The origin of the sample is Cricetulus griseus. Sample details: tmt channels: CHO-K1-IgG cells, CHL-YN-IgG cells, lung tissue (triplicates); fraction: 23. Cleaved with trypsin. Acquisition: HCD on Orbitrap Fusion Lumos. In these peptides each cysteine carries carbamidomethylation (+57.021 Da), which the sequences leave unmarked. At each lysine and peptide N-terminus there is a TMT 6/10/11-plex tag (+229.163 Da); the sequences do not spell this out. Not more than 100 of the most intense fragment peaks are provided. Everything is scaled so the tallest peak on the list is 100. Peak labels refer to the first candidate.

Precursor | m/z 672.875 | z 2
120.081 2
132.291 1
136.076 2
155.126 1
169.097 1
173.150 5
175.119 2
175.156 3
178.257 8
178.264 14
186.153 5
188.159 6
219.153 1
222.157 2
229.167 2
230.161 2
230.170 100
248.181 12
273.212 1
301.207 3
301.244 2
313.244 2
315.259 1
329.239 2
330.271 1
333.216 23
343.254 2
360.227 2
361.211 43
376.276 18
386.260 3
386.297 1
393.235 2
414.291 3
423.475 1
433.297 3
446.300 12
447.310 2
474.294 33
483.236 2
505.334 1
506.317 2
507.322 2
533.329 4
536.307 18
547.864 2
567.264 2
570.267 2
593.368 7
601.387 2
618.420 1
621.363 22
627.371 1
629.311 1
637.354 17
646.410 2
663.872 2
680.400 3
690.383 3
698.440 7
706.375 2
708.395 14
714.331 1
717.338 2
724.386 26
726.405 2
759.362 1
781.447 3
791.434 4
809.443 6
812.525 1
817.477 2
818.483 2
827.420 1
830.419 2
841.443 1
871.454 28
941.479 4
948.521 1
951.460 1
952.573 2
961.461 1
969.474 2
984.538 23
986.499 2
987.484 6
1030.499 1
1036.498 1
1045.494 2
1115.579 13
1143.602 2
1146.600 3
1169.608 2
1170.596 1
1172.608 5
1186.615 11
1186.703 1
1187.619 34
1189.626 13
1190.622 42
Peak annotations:
  376.276 y1 +K
  536.307 y2 +C
  637.354 y3 +T
  724.386 y4 +S
  871.454 y5 +F
  984.538 y6 +L
  361.211 b1 +M
  474.294 b2 +L
  621.363 b3 +F
  708.395 b4 +S
  809.443 b5 +T
  969.474 b6 +C
  706.375 y4-H2O
  690.383 b4-H2O
  791.434 b5-H2O
  951.460 b6-H2O
  333.216 a1
  446.300 a2
  593.368 a3
  680.400 a4
  781.447 a5
  941.479 a6
  663.872 parent-H2O 2+
  120.081 Imm-F
  230.170 cleaved tag
What it could be:
  MLFSTCK: 0.99
Chemical formula: C54[13C]8H103N11[15N]2O15S2
Bonds covered: 6 of 6
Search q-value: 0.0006